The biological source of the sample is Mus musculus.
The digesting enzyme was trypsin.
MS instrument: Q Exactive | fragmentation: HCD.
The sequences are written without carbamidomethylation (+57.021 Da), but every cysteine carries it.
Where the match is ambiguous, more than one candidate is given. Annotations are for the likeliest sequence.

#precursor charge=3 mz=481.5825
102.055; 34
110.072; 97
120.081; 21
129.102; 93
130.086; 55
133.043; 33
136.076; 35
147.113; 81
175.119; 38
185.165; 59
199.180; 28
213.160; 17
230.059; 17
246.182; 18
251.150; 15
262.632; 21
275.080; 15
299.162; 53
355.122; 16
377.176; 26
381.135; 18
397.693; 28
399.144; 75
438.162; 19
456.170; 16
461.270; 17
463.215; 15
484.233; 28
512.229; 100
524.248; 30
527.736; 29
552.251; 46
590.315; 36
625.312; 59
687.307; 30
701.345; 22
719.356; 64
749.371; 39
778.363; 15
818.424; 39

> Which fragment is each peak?
* 147.11 = y1
* 246.18 = y2
* 461.27 = y4
* 590.32 = y5
* 719.36 = y6
* 818.42 = y7
* 399.14 = b3
* 512.23 = b4
* 625.31 = b5
* 129.10 = y1-H2O
* 130.09 = y1-NH3
* 701.35 = y6-H2O
* 381.14 = b3-H2O
* 133.04 = a1
* 484.23 = a4
* 185.17 = internal-IV-CO
* 213.16 = internal-IV
* 251.15 = internal-HL
* 102.06 = imm(E)
* 110.07 = imm(H)

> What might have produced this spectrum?
#1 CTHLIVEENTVK (confident)

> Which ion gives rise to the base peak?
m/z 512.229 is due to b4, that is, the first 4 residues (CTHL), charge 1+.